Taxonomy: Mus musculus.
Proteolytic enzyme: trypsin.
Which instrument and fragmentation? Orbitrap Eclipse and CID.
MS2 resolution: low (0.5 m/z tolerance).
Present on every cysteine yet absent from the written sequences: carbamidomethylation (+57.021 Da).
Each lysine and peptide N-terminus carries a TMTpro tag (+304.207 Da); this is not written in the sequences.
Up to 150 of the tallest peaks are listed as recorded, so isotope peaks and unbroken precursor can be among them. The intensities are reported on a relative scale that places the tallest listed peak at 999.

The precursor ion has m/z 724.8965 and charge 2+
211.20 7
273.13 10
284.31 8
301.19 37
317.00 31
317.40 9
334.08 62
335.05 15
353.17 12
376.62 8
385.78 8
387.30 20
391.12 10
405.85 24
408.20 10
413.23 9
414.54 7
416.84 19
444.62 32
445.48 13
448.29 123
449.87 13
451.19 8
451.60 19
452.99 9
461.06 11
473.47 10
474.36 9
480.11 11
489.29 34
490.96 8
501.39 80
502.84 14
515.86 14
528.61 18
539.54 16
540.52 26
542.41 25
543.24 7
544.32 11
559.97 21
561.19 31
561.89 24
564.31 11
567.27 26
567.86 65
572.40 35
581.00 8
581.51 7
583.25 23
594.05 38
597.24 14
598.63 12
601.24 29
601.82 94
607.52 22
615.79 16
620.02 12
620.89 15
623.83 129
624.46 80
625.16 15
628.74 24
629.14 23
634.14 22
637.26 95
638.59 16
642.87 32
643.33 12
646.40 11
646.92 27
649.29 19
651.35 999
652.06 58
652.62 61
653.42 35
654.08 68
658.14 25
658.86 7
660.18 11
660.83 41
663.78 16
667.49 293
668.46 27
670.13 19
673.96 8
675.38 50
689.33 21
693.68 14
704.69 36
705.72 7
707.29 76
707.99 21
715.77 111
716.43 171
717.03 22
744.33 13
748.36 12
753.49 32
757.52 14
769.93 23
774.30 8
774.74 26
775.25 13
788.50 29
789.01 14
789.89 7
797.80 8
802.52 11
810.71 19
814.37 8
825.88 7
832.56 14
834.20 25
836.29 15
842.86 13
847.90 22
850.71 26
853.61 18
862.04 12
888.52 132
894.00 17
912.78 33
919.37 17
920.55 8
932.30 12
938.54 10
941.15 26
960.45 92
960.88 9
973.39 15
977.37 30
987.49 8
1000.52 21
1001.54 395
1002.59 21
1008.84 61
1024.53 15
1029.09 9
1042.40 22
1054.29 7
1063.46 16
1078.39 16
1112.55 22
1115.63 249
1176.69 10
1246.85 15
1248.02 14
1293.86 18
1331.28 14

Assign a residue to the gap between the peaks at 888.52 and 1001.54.
Measured gap 113.02 versus residue mass 113.08: a match to leucine or isoleucine (L/I).

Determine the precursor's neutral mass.
1447.778 Da, which is the difference m/z − 1.00728 multiplied by 2.

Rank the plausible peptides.
AIWNVINWE
Confidence: very high, 99%
Competing matches: none

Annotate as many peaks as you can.
- y2, 334.08
- y3, 448.29
- b2, 489.29
- y4, 561.19
- b3, 675.38
- parent-18^2+, 715.77
- b5, 888.52
- y7, 960.45
- b6, 1001.54
- b6 13C, 1002.59
- b7, 1115.63

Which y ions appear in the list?
y2, y3, y4 and y7.

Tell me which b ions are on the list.
b2, b3, b5, b6 and b7.

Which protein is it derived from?
Superoxide dismutase [Mn], mitochondrial (Sod2, P09671), residues 203 to 211.